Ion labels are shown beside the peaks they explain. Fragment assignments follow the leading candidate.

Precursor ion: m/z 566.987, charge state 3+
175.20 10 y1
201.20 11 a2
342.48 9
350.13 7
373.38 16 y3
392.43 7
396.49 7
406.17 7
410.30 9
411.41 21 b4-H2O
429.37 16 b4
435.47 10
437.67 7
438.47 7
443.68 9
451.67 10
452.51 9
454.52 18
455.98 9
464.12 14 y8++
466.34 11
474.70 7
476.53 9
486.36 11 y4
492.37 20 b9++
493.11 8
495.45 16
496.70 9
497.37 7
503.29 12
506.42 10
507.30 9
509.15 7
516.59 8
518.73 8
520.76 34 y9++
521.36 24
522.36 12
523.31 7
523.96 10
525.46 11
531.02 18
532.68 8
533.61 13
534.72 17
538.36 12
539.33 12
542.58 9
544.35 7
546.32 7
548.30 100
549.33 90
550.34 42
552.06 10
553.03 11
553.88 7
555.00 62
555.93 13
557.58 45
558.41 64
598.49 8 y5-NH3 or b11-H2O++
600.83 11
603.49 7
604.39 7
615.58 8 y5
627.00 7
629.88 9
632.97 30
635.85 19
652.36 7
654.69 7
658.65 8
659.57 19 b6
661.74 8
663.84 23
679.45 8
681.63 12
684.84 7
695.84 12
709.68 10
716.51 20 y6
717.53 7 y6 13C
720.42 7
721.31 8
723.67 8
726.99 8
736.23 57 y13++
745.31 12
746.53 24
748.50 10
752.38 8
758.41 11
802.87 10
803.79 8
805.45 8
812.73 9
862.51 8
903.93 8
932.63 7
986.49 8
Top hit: DITVMVNPLTEIVVR 99%
Share of listed intensity explained: 18%
Bonds covered: 9 of 14
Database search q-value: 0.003
Observed mass: 1697.939 Da
Order not shown by the fragments: D1-I2, T3-V4, M5-V6, P8-L9

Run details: Species in the dataset: Bathymodiolus thermophilus and Bathymodiolus azoricus. Sample conditions: material: gill tissue. Proteolytic enzyme: trypsin. Low-resolution MS/MS; allow 0.5 m/z on fragment masses.